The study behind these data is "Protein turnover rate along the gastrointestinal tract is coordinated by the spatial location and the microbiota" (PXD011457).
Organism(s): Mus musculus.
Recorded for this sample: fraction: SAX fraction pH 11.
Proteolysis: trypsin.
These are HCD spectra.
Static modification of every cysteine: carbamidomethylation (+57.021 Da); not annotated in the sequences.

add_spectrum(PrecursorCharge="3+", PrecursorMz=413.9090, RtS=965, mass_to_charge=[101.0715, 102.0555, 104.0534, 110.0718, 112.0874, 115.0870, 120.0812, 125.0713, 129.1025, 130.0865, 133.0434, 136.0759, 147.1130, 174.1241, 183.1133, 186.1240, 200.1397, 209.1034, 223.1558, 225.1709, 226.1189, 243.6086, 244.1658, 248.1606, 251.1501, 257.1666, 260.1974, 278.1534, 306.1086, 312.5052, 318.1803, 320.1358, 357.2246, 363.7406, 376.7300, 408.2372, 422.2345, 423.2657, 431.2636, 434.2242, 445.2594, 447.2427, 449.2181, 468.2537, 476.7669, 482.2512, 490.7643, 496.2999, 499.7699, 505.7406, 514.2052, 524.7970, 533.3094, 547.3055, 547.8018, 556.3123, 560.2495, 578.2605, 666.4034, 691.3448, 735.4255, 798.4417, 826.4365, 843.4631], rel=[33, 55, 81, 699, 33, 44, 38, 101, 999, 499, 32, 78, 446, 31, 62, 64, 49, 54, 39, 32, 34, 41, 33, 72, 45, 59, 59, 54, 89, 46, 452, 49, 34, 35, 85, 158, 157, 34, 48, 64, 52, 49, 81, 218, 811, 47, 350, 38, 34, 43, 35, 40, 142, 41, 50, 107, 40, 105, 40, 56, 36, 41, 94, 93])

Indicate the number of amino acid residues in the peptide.
A total of 10 residues.

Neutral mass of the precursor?
It comes to 1238.705 Da, via (m/z − 1.00728) × 3.

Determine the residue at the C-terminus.
Lysine [K].

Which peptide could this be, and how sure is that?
{"RLSRLGCHLK": "99%"}

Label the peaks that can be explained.
110.0718 → immonium H
112.0874 → immonium R-NH3
129.1025 → y1-H2O
130.0865 → y1-NH3
133.0434 → immonium C(cam)
147.1130 → y1
223.1558 → int HL-CO
248.1606 → b4-H2O++
251.1501 → int HL
257.1666 → b4++
260.1974 → y2
357.2246 → b3
408.2372 → precursor-NH3+++
422.2345 → b7++
482.2512 → b8-NH3++
490.7643 → b8++
496.2999 → b4-NH3
547.3055 → b9++
666.4034 → b6-NH3
826.4365 → b7-NH3
843.4631 → b7